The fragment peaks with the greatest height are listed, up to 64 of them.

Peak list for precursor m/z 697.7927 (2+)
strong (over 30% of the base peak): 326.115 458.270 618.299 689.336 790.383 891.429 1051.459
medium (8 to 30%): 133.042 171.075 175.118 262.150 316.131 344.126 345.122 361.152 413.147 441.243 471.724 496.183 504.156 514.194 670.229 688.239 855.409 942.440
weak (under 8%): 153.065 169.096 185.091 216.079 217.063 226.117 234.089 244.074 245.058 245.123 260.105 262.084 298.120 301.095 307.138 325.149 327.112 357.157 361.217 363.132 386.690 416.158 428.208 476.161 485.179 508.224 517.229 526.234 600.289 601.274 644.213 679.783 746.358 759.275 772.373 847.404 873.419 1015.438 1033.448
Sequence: C(+39.99)TVC(+57.02)TTAC(+57.02)PVSR, 75% / none of these, 25%
Neutral mass: 1393.571 Da
What each peak is:
mz,ion
133.042,C(cam) immonium
175.118,y1
217.063,a2
234.089,int. C(+57.02)T-CO
244.074,int. C(+57.02)T-H2O
245.058,b2
245.123,y2-NH3
260.105,int. VC(+57.02)
262.084,int. C(+57.02)T
262.150,y2
316.131,a3
326.115,b3-H2O
344.126,b3
345.122,int. C(+57.02)TT-H2O
357.157,int. C(+57.02)PV
361.152,int. TVC(+57.02)
361.217,y3
363.132,int. C(+57.02)TT
386.690,y7-H2O++
441.243,y4-NH3
458.270,y4
476.161,a4
504.156,b4
517.229,y9-H2O++
526.234,y9++
600.289,y5-H2O
601.274,y5-NH3
618.299,y5
688.239,b6-H2O
689.336,y6
759.275,b7-H2O
772.373,y7-H2O
790.383,y7
873.419,y8-H2O
891.429,y8
1033.448,y9-H2O
1051.459,y9

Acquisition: Peptides were generated by digestion with trypsin. Instrument: Orbitrap Fusion Lumos, HCD.